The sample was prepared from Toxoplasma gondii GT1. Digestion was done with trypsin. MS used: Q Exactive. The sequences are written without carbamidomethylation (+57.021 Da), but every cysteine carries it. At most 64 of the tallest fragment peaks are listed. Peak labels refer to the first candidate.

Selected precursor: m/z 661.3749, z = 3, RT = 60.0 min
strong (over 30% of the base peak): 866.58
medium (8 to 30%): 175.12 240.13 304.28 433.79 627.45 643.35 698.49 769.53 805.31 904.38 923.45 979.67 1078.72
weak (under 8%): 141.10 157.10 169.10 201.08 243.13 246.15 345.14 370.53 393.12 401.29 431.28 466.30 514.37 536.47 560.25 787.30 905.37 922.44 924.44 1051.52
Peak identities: y1 175.12, y3 401.29, y4 514.37, y5 627.45, y6 698.49, y7 769.53, y8 866.58, y8 2+ 433.79, y9 979.67, y10 1078.72, b4 345.14, b9 805.31, b10 904.38, b9-H2O 787.30, internal-PA-CO 141.10, internal-PA 169.10, internal-PAA 240.13, internal-PAALL 466.30
What it could be:
#1 GSEASCAAAVVLPAALLLLR, 99%
PTMs: only the fixed ones; Calculated mass: 1981.1030 Da; Explained intensity: 74%; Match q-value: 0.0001; Protein match: Non-specific serine/threonine protein kinase (TGGT1_268370, S7WDQ9); Measured neutral mass: 1981.103 Da